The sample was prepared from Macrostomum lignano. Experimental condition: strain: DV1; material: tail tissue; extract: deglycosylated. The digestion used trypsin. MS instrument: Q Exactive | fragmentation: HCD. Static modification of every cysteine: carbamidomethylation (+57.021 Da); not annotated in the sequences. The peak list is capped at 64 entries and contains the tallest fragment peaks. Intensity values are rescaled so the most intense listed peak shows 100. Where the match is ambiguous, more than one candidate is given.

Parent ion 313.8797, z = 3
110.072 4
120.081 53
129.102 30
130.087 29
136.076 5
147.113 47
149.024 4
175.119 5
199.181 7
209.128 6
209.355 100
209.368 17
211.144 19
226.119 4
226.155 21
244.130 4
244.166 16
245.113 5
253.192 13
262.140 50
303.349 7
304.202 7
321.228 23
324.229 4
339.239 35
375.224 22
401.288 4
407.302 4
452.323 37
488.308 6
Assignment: KPLLLLDK
Est. probability: 99%
PTMs: none
Formula: C45H82N10O11
Monoisotopic mass: 938.6165 Da
Precursor mass error: +0.9 ppm
Explained intensity: 57%
Backbone bonds with an ion: 6 of 7
Observed mass: 938.617 Da
Order not fixed by the main ion series: K1-P2
Explained peaks: 147.113 is y1; 262.140 is y2; 375.224 is y3; 488.308 is y4; 226.155 is b2; 339.239 is b3; 452.323 is b4; 129.102 is y1-H2O; 130.087 is y1-NH3; 244.130 is y2-H2O; 245.113 is y2-NH3; 209.128 is b2-NH3; 321.228 is b3-H2O; 211.144 is int(PL); 324.229 is int(PLL)